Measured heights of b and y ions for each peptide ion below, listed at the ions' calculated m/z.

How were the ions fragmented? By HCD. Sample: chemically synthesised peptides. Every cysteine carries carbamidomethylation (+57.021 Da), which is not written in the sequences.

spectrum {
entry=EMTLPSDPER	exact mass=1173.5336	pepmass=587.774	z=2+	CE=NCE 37
        mz      Abund assignment
   175.119       1874         y1
   261.090       1335         b2
   350.667       1235      y6^2+
   362.138        730         b3
   401.214      10000         y3
   516.241        315         y4
   603.273        862         y5
   700.326       7832         y6
   813.410        842         y7
   914.458       1495         y8
}

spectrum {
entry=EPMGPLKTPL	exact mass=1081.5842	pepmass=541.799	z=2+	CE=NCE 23
        mz      Abund assignment
   132.102         54         y1
   227.103        142         b2
   229.155      10000         y2
   330.202       1196         y3
   334.721        574      y6^2+
   358.143        111         b3
   363.231        302      y7^2+
   415.165        141         b4
   428.752       1254      y8^2+
   458.297       1049         y4
   476.252        152      b9^2+
   477.278        591      y9^2+
   571.381        183         y5
   625.301        112         b6
   668.434       1663         y6
   725.456       1387         y7
   753.396        320         b7
   854.444        854         b8
   856.496        725         y8
}

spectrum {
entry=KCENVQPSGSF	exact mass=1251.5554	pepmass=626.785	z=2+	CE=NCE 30
        mz      Abund assignment
   166.086       3420         y1
   253.118       2023         y2
   289.133        361         b2
   310.140        577         y3
   316.147        254      b5^2+
   380.176        411      b6^2+
   397.172        473         y4
   418.175        353         b3
   428.703         88      b7^2+
   472.219        143      b8^2+
   494.225      10000         y5
   500.729         96      b9^2+
   532.218        638         b4
   544.245        167     b10^2+
   622.283        564         y6
   631.287       1947         b5
   721.352         35         y7
   759.345       5669         b6
   856.398        142         b7
   943.430        739         b8
  1000.452        753         b9
  1087.484        584        b10
}

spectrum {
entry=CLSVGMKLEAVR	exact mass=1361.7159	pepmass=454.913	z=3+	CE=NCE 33
        mz      Abund assignment
   175.119       4309         y1
   274.122       2256         b2
   274.187        514         y2
   294.179        214      y5^2+
   345.224       3049         y3
   358.227       2659      y6^2+
   361.154        997         b3
   423.747        924      y7^2+
   452.258       6289      y8^2+
   474.267       7075         y4
   501.792       3171      y9^2+
   545.308       9868     y10^2+
   587.351      10000         y5
   601.850       1431     y11^2+
   715.446       4885         y6
   846.487       1049         y7
   903.508       5835         y8
  1002.576        212         y9
}

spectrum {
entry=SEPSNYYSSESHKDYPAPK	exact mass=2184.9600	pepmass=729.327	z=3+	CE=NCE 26
        mz      Abund assignment
   147.113        262         y1
   217.082       2339         b2
   244.166        574         y2
   412.255        486         y4
   521.769        477      y9^2+
   575.319        735         y5
   629.807        231     y11^2+
   673.323        901     y12^2+
   690.346        333         y6
   754.854       2086     y13^2+
   836.386       1184     y14^2+
   893.408       1924     y15^2+
   936.924       2128     y16^2+
   985.450      10000     y17^2+
  1345.638        398        y12
}